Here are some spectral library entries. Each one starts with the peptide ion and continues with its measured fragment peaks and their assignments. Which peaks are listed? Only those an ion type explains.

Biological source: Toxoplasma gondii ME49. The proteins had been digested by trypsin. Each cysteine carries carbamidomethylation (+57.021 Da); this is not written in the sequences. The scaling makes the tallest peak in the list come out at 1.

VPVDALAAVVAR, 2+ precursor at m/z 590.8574
> (175.1190, 0.285) (y1)
> (197.1264, 0.644) (b2)
> (312.1550, 0.284) (internal-PVD)
> (345.2250, 0.105) (y3)
> (383.1920, 0.271) (internal-PVDA)
> (411.2230, 0.107) (b4)
> (444.2940, 0.268) (y4)
> (482.2600, 0.125) (b5)
> (515.3300, 0.283) (y5)
> (541.3207, 1.000) (y11^2)
> (567.3140, 0.186) (internal-PVDALA)
> (586.3670, 0.746) (y6)
> (699.4510, 0.279) (y7)
> (737.4130, 0.118) (b8)
> (770.4877, 0.436) (y8)
> (885.5118, 0.897) (y9)
> (984.5786, 0.766) (y10)
> (1081.6371, 0.241) (y11)
Confidence in the match: very high

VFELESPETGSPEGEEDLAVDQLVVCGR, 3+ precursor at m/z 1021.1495
> (219.1500, 0.171) (a2)
> (232.1410, 0.226) (y2)
> (286.1390, 0.313) (internal-AVD)
> (376.1870, 0.427) (b3)
> (392.1710, 0.941) (y3)
> (489.2710, 0.266) (b4)
> (491.2400, 0.965) (y4)
> (590.3080, 0.632) (y5)
> (618.3150, 0.167) (b5)
> (657.2360, 0.253) (internal-PEGEED)
> (687.3350, 0.324) (b6-H2O)
> (705.3480, 0.267) (b6)
> (831.4520, 0.344) (y7)
> (931.4400, 0.264) (b8)
> (943.4510, 0.212) (y17^2)
> (943.9530, 0.433) (y17^2 isotope)
> (946.4780, 1.000) (y8)
> (1045.5470, 0.579) (y9)
> (1116.5830, 0.769) (y10)
> (1222.5601, 0.172) (y23^2)
> (1344.6930, 0.205) (y12)
Confidence in the match: very high

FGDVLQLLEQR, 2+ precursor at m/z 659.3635
> (158.0930, 0.068) (y1-NH3)
> (175.1190, 0.219) (y1)
> (205.0970, 0.139) (b2)
> (272.1240, 0.131) (internal-GDV)
> (303.1770, 0.259) (y2)
> (320.1240, 0.705) (b3)
> (385.2080, 0.104) (internal-GDVL)
> (391.1980, 0.398) (a4)
> (419.1940, 0.117) (b4)
> (432.2200, 0.272) (y3)
> (504.2810, 0.112) (a5)
> (528.2760, 0.073) (y4-NH3)
> (532.2760, 0.157) (b5)
> (545.3040, 0.134) (y4)
> (768.4360, 0.084) (y6-H2O)
> (786.4460, 1.000) (y6)
> (899.5320, 0.907) (y7)
> (998.5990, 0.132) (y8)
> (1113.6281, 0.077) (y9)
> (1170.6510, 0.225) (y10)
Confidence in the match: very high